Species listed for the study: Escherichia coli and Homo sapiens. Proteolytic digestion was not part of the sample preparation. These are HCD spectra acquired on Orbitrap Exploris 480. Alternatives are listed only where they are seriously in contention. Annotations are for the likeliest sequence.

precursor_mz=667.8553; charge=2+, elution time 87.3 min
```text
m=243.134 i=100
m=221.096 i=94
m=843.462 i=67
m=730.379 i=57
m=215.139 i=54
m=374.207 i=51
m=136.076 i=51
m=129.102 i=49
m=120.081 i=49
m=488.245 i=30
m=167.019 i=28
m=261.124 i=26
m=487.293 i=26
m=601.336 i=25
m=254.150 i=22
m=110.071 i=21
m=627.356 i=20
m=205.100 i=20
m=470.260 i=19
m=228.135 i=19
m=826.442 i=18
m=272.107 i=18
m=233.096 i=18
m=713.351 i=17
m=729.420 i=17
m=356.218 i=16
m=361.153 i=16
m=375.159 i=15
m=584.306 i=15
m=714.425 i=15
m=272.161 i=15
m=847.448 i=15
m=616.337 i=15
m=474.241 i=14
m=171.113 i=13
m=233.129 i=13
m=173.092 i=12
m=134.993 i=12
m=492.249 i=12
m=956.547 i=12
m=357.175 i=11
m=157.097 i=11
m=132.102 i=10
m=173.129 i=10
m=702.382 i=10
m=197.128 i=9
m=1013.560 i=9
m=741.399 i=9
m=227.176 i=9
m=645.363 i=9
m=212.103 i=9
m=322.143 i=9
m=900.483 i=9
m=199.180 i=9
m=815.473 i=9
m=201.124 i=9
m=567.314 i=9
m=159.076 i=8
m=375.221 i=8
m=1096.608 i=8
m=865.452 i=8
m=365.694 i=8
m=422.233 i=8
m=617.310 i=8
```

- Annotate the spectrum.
  y2+ at 221.096, y3+ at 322.143, y5+ at 492.249, y8+ at 865.452, b2+ at 243.134, b3+ at 356.218, b4+ at 470.260, b5+ at 567.314, b6+ at 730.379, b7+ at 843.462, b8+ at 956.547, b9+ at 1013.560, y4-H2O+ at 361.153, y5-H2O+ at 474.241, b6-NH3+ at 713.351, b7-NH3+ at 826.442, b10-H2O+ at 1096.608, a2+ at 215.139, a6+ at 702.382, internal GT at 159.076, internal LG at 171.113, internal LL-CO at 199.180, internal TM-CO at 205.100, internal NP at 212.103, internal LL at 227.176, internal IN at 228.135, internal TM at 233.096, internal PY-CO at 233.129, internal LGT-H2O at 254.150, internal PY at 261.124, internal LGT at 272.161, internal EIN at 357.175, internal PYL at 374.207, internal PYLL at 487.293, internal PYLLGT at 645.363, Imm-Y at 136.076

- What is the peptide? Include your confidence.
  IEINPYLLGTMA, 0.99

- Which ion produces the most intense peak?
  The m/z 243.134 peak is b2+, meaning the first 2 residues (IE), charge 1+.

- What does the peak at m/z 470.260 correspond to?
  mz=470.260; ion=b4+; description=the first 4 residues (IEIN), charge 1+

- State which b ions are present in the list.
  b2, b3, b4, b5, b6, b7, b8 and b9.

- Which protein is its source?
  Proteasome subunit beta type-5 (PSMB5, P28074, Homo sapiens), residues 94 to 105.